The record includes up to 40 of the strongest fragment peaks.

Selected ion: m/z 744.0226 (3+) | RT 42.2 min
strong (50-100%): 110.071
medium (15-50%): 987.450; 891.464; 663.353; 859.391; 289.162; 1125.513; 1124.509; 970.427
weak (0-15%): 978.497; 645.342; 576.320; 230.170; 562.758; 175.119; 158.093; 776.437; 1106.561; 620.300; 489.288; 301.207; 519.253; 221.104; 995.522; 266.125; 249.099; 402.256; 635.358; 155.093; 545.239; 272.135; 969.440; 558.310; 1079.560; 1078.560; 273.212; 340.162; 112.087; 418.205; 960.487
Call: (+229.16)-ATSSSLDSQHQD(-18.01)AATTEGGR - 0.85
Molecular formula: C86[13C]4H145N28[15N]O37; Error: -0.0 ppm; Cleavages seen: 16 of 19; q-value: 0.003; Protein match: Complex I assembly factor Egm, mitochondrial (Egm, Q5U117); Protein positions: 30-49; Observed mass: 2229.046 Da; Order not shown by the fragments: D12-A14
What each peak is:
* 110.07 = Imm-H
* 987.45 = y10
* 891.46 = b7
* 663.35 = b5
* 859.39 = y9
* 289.16 = y3
* 1125.51 = y11 iso1
* 1124.51 = y11
* 970.43 = y10-NH3
* 978.50 = b8
* 645.34 = b5-H2O
* 576.32 = b4
* 230.17 = intact tag
* 562.76 = y11++
* 175.12 = y1
* 158.09 = y1-NH3
* 776.44 = b6
* 1106.56 = b9
* 620.30 = y6
* 489.29 = b3
* 301.21 = b1
* 519.25 = y5
* 266.13 = internal-QH
* 402.26 = b2
* 635.36 = a5
* 272.14 = y3-NH3
* 969.44 = y10-H2O
* 558.31 = b4-H2O
* 1079.56 = a9 iso1
* 1078.56 = a9
* 273.21 = a1
* 112.09 = Imm-R-NH3
* 418.21 = y4
* 960.49 = b8-H2O

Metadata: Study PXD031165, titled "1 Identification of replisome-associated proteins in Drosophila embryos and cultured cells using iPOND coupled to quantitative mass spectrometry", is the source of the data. Sample from Drosophila melanogaster. Conditions of this sample: extract: iPOND streptavidin pull-down of EdU-labelled nascent chromatin; multiplexed conditions: EdU pulse and thymidine chase replicates. Peptides were generated by digestion with trypsin. Fragmentation mode: HCD.